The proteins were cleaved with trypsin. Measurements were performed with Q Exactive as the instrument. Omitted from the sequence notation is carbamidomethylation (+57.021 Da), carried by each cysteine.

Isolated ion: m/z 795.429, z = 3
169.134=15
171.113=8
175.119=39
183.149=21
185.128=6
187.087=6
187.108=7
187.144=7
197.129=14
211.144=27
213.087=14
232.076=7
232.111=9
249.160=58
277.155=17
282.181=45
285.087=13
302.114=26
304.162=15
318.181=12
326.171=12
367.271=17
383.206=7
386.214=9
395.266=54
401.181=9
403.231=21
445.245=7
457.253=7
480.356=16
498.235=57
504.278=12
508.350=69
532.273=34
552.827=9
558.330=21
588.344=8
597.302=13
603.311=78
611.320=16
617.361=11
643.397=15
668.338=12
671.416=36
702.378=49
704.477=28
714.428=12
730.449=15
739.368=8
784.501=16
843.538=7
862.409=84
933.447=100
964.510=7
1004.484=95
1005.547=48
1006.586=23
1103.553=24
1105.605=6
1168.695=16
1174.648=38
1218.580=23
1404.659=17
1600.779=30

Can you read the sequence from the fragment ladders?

The precursor has m/z 795.429 and charge 3+, which gives a neutral mass of 2383.265 Da.

The y ladder begins at 19.018 (water plus a proton) and is read from the C-terminus:
y1 175.119: +156.101 = R
y2 304.162: +129.043 = E
y3 403.231: +99.069 = V
y4 532.273: +129.042 = E
y5 603.311: +71.038 = A
y6 702.378: +99.067 = V
y7 862.409: +160.031 = C(+57.02)
y8 933.447: +71.038 = A
y9 1004.484: +71.037 = A
y10 1103.553: +99.069 = V
y11 1218.580: +115.027 = D
y12 1404.659: +186.079 = W
y14 1600.779: +196.120 = a gap, perhaps P + V
Remaining mass between the last y ion and MH+: 783.49 = residues not identified by this step

Start at 1.007 (a proton) and follow the b series from the N-terminus:
b2 277.155: +276.148 = a gap, perhaps L/I + Y
b? 558.330: +281.175 = residues not identified by this step
b? 671.416: +113.086 = L/I
b? 784.501: +113.085 = L/I

What the steps support is [276.148 Da][281.175 Da]LL[196.120 Da]WDVAACVAEVER; they leave the rest open. L = Leu or Ile.

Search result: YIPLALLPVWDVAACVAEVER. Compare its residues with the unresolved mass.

YI weighs 276.147, for the gap of 276.148.
PLA weighs 281.174, for the gap of 281.175.
PV weighs 196.121, for the gap of 196.120.
Peptide mass: 2383.261 Da (calculated).

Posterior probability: 99%
Fragment ions: {"933.447": "y8", "1004.484": "y9", "862.409": "y7", "603.311": "y5", "508.350": "int. PLALL", "249.160": "a2", "498.235": "int. PVWD", "395.266": "int. IPLA", "702.378": "y6", "282.181": "int. PLA", "175.119": "y1", "671.416": "b6", "532.273": "y4", "1600.779": "y14", "211.144": "int. IP", "302.114": "int. WD", "1103.553": "y10", "1218.580": "y11", "183.149": "int. IP-28", "403.231": "y3", "558.330": "b5", "1404.659": "y12", "277.155": "b2", "784.501": "b7", "169.134": "int. PV-28", "304.162": "y2", "197.129": "int. PV", "597.302": "int. PVWDV", "668.338": "int. PVWDVA", "401.181": "int. VWD", "171.113": "int. VA", "232.076": "int. AC", "383.206": "int. PVW", "185.128": "int. LA"}